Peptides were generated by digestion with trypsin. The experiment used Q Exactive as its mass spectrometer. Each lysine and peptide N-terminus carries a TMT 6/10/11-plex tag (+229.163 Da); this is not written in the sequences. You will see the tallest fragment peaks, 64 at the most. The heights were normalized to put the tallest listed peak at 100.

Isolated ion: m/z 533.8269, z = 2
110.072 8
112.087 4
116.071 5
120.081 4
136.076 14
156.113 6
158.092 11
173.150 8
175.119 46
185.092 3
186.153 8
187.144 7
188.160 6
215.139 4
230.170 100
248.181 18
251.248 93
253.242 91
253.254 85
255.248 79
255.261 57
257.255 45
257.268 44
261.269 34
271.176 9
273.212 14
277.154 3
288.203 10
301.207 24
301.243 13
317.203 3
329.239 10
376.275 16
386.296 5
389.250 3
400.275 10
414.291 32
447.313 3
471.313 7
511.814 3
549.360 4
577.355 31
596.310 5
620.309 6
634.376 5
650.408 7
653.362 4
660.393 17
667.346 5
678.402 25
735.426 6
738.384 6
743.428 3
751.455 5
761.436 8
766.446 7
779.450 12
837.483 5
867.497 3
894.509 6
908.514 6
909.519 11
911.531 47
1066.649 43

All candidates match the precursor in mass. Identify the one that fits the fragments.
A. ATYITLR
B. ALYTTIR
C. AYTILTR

Best fit: B

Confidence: secure
Assigned peaks: 175.12 y1 +R, 288.20 y2 +I, 389.25 y3 +T, 653.36 y5 +YT, 766.45 y6 +L, 301.21 b1 +A, 414.29 b2 +L, 577.36 b3 +Y, 678.40 b4 +T, 779.45 b5 +T, 158.09 y1-NH3, 271.18 y2-NH3, 660.39 b4-H2O, 761.44 b5-H2O, 273.21 a1, 386.30 a2, 549.36 a3, 650.41 a4, 751.46 a5, 1066.65 precursor, 112.09 imm R-NH3, 136.08 imm Y, 230.17 whole tag